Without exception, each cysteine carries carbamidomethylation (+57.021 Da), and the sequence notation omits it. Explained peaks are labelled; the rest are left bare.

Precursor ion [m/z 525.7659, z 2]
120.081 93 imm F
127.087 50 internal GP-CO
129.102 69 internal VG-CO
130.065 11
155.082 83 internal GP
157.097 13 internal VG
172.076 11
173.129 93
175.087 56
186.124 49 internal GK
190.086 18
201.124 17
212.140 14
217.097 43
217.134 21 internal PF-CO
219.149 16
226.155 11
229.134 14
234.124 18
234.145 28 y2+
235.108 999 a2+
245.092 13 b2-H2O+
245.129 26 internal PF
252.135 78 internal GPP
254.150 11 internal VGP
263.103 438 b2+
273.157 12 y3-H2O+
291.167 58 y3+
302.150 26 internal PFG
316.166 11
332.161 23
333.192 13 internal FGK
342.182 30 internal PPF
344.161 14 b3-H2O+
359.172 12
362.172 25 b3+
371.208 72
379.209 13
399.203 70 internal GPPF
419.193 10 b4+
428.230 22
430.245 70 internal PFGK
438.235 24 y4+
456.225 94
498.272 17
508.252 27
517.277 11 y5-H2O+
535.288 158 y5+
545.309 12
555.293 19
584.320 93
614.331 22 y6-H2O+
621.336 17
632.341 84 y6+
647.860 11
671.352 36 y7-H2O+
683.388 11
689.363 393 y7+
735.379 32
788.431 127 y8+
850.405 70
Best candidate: DFVGPPFGKS
Posterior probability: 99%
Monoisotopic mass: 1049.5182 Da
Precursor error: -0.9 ppm
Share of listed intensity explained: 78%
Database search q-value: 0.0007
Organism: Caenorhabditis elegans
Cleavage: one end was not made by the enzyme

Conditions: Sample: Caenorhabditis elegans. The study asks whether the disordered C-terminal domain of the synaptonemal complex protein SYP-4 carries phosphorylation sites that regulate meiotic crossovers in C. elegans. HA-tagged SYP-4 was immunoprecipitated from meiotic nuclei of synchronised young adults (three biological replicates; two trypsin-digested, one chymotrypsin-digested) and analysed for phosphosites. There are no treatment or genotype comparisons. Sample details: strain: syp-4::ha(ie29); gfp::cosa-1(meIs8); genotype: HA-tagged SYP-4, GFP-tagged COSA-1; material: meiotic nuclei from germline; time: young adult (48 hours after L1); medium: peptone-enriched nematode growth medium with E. coli OP50; treatment: bait: anti-HA antibody (SYP-4::HA); extract: anti-HA immunoprecipitation, in-gel digestion. The protein sample was treated with chymotrypsin for digestion.